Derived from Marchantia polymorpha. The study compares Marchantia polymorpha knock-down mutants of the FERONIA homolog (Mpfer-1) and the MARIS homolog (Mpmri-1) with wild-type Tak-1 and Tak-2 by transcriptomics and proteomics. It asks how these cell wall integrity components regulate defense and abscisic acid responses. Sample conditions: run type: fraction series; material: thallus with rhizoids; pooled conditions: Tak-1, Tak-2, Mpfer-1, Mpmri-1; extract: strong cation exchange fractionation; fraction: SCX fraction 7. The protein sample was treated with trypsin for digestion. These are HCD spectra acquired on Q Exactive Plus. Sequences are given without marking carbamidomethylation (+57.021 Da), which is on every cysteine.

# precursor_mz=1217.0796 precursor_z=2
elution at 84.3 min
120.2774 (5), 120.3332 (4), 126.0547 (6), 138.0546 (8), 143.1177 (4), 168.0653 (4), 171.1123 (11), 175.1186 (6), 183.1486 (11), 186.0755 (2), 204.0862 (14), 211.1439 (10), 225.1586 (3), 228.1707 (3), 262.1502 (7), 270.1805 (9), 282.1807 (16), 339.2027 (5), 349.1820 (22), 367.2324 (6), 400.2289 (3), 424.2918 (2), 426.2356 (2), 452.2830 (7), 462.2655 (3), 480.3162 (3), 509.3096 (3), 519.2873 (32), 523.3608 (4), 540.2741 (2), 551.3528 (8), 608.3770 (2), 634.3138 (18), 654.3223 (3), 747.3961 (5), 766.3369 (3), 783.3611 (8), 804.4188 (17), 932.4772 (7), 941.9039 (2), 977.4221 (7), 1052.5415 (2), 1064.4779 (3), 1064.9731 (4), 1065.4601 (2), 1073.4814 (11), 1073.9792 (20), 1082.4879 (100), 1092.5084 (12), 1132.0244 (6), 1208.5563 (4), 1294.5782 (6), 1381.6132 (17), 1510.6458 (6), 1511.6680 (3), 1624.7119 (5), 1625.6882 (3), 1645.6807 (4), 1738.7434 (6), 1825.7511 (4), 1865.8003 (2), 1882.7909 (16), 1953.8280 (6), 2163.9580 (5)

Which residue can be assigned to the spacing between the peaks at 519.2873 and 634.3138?
Here the gap is 115.0265, a match for aspartate (D) with its residue mass of 115.0269.

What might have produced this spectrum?
* GLVPLAGSNNESW(ox)CQGLDGLSSR, probability 90%

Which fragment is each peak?
  143.1177 a2+
  171.1123 b2+
  175.1186 y1+
  183.1486 int. PL-CO
  211.1439 int. PL
  262.1502 y2+
  270.1805 b3+
  282.1807 int. PLA
  339.2027 int. PLAG
  349.1820 y3+
  367.2324 b4+
  426.2356 int. PLAGS
  462.2655 y4+
  480.3162 b5+
  519.2873 y5+
  523.3608 a6+
  540.2741 int. PLAGSN
  551.3528 b6+
  608.3770 b7+
  634.3138 y6+
  747.3961 y7+
  804.4188 y8+
  932.4772 y9+
  941.9039 y17++
  977.4221 y18++
  1052.5415 b11+
  1073.4814 y20-H2O++
  1073.9792 y20-NH3++
  1082.4879 y20++
  1092.5084 y10+
  1132.0244 y21++
  1208.5563 prec-NH3++
  1294.5782 y11+
  1381.6132 y12+
  1510.6458 y13+
  1624.7119 y14+
  1738.7434 y15+
  1882.7909 y17+
  1953.8280 y18+
  2163.9580 y20+

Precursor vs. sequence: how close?
m/z calculated: 1217.0768. Resulting error: +2.3 ppm.

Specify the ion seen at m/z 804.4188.
The ion y8+ accounts for m/z 804.4188: the last 8 residues (GLDGLSSR), charge 1+.

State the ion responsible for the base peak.
m/z 1082.4879 is assigned as y20++, that is, the last 20 residues (PLAGSNNESWCQGLDGLSSR), charge 2+.